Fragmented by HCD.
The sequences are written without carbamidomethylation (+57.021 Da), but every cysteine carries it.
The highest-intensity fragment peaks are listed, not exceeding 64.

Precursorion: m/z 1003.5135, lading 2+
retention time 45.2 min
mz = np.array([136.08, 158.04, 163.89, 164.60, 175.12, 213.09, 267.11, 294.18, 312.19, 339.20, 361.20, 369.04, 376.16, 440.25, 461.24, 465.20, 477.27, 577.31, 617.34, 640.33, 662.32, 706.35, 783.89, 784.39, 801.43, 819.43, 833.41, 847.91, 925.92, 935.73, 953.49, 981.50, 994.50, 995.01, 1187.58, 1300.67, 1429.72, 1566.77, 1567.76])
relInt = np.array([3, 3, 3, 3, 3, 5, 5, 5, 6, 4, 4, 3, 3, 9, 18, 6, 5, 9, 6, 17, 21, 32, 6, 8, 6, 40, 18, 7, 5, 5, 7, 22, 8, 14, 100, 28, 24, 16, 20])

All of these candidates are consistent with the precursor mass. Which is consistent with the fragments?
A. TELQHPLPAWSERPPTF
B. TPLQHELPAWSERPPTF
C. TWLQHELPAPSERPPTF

The peptide is TPLQHELPAWSERPPTF (B).

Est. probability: 99%
What each peak is: 461.24 y4 | 617.34 y5 | 833.41 y7 | 1187.58 y10 | 1300.67 y11 | 1429.72 y12 | 1566.77 y13 | 783.89 y13^2 | 847.91 y14^2 | 312.19 b3 | 440.25 b4 | 577.31 b5 | 706.35 b6 | 819.43 b7 | 294.18 b3-H2O | 801.43 b7-H2O | 994.50 parent-H2O^2 | 995.01 parent-NH3^2 | 267.11 internal-HE | 784.39 y13^2 13C | 1567.76 y13 13C